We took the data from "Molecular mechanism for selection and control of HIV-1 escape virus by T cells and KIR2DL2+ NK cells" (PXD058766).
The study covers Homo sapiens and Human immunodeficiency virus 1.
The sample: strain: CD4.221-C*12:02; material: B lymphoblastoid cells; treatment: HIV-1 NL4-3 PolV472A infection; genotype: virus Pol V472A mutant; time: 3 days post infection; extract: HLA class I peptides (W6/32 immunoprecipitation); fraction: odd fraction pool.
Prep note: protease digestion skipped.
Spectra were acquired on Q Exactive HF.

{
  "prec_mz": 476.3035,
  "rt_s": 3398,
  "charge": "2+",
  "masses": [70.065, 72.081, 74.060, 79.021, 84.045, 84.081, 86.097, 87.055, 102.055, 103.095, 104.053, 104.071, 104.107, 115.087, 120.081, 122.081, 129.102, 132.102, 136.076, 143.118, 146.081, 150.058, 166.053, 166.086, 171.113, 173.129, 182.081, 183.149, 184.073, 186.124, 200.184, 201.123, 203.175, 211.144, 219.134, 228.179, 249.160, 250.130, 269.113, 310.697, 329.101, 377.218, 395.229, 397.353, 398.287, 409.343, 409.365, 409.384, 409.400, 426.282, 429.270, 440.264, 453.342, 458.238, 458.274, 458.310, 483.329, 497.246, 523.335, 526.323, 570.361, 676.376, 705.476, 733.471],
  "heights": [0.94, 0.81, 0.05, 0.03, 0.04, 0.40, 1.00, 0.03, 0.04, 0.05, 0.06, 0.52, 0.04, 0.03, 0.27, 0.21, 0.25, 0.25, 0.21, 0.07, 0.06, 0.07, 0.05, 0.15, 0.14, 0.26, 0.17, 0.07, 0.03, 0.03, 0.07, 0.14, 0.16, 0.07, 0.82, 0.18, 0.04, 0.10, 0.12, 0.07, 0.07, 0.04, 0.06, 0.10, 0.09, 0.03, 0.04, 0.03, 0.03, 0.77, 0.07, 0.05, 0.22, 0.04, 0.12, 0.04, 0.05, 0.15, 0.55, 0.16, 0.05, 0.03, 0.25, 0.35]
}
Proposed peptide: RAVVPPISL, probability 98%
Intensity explained: 58% | Bonds covered: 5 of 8 | Protein: Cystathionine gamma-lyase (CTH, P32929) | Protein positions: 35-43 | Precursor neutral mass: 950.592 Da | Stretches of unproven order: R1-V4
Ions assigned: P immonium = 70.065, V immonium = 72.081, L/I immonium = 86.097, y1 = 132.102, int AV-CO = 143.118, int AV = 171.113, int PI-CO = 183.149, y2-H2O = 201.123, int PI = 211.144, y2 = 219.134, b6²⁺ = 310.697, int PPIS = 395.229, a4 = 398.287, b4 = 426.282, y4 = 429.270, b5 = 523.335, y5 = 526.323, a7 = 705.476, b7 = 733.471